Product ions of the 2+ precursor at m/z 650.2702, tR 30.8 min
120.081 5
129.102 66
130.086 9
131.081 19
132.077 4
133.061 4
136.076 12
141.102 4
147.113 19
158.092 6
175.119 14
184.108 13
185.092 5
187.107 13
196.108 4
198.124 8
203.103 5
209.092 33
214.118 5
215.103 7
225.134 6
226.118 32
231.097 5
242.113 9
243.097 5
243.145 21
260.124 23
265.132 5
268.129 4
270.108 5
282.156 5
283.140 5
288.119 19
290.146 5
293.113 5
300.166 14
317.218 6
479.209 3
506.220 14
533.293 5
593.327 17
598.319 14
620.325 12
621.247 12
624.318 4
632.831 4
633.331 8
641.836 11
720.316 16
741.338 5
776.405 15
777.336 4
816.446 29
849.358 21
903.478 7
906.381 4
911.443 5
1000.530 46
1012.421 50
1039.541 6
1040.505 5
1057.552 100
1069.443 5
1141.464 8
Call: [Carbamidomethyl]-TEYEVDSEDR (0.80)
Observed mass: 1298.526 Da
Marked peaks:
131.08  a1
136.08  Y immonium
158.09  y1-NH3
175.12  y1
260.12  a2
270.11  b2-H2O
288.12  b2
290.15  y2
506.22  y4
621.25  y5
720.32  y6
849.36  y7
1012.42  y8
1141.46  y9

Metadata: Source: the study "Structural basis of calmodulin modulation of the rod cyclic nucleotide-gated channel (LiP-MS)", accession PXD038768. Source species: Bos taurus. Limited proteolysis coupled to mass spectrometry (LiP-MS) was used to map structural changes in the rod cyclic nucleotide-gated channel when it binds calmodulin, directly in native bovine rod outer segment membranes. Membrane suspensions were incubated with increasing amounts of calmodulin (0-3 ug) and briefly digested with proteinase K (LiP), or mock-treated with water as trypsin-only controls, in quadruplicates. Experimental condition: material: rod outer segment membranes. The protease used was trypsin. The instrument in this experiment was Orbitrap Exploris 480; ions were fragmented by HCD.